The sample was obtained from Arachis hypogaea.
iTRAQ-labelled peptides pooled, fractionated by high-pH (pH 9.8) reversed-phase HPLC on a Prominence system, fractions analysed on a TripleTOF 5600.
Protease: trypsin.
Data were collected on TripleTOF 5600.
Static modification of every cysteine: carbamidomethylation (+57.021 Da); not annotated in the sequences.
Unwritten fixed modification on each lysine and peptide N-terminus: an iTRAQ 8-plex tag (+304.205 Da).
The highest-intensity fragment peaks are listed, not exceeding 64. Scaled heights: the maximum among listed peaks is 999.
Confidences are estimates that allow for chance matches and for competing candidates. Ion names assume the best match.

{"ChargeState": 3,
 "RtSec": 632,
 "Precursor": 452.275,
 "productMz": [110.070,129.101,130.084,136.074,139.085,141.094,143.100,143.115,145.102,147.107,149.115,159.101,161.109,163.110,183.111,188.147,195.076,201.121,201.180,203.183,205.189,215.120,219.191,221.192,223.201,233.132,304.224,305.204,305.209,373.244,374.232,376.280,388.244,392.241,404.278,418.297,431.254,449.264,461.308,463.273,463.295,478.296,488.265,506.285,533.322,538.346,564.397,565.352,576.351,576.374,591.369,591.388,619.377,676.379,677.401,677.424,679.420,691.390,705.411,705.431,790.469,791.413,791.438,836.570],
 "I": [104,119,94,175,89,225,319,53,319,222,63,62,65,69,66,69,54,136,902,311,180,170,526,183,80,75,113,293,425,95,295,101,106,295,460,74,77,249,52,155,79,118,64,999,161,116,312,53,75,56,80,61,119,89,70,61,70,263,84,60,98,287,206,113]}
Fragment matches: 564.40 -> y2 +LK, 679.42 -> y3 +D, 392.24 -> b1 +S, 449.26 -> b2 +G, 506.29 -> b3 +G, 619.38 -> b4 +L, 676.38 -> b5 +G, 791.41 -> b6 +D, 431.25 -> b2-H2O, 488.27 -> b3-H2O, 478.30 -> a3, 591.37 -> a4, 305.21 -> whole tag
Candidate peptides:
1. SGGLGDLK, probability 98%
PTMs: only the fixed ones; Formula: C45[13C]14H103N15[15N]2O18; Theoretical neutral mass: 1353.8077 Da; Explained intensity: 28%